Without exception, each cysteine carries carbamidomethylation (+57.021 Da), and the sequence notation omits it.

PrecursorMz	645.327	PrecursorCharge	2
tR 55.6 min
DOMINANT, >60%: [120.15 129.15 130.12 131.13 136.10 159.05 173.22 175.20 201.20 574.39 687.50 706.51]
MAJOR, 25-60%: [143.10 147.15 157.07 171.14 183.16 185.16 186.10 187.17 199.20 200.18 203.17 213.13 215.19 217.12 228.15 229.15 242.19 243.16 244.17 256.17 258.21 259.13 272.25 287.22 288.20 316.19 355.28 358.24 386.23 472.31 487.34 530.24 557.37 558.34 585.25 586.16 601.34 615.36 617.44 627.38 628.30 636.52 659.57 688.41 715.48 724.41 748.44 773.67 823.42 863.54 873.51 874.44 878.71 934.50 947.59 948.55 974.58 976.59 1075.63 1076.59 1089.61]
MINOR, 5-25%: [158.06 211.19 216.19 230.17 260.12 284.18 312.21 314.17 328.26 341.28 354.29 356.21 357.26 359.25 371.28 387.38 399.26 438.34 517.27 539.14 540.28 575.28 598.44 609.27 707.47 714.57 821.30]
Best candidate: SLDTWIGLNDR
Confidence in the match: almost certain, 99%
Also possible: none in contention
Calculated monoisotopic mass: 1288.6412 Da; Share of listed intensity explained: 26%; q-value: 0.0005
Labelled peaks: 574.39 (y5); 173.22 (a2); 687.50 (y6); 201.20 (b2); 159.05 (immonium W); 175.20 (y1); 1089.61 (y9); 873.51 (y7); 183.16 (b2-H2O); 974.58 (y8); 688.41 (y6+i); 636.52 (parent-H2O^2); 874.44 (y7+i); 585.25 (b5-H2O); 316.19 (b3); 386.23 (y3-H2O); 557.37 (y5-NH3); 272.25 (y2-H2O); 399.26 (b4-H2O); 517.27 (y4); 575.28 (y5+i)

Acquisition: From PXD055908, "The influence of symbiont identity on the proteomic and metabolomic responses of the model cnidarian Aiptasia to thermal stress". Organism: Exaiptasia diaphana. The digest was prepared with trypsin. MS instrument: Orbitrap Fusion Lumos | fragmentation: HCD. Expect fragment mass errors of up to 0.5 m/z.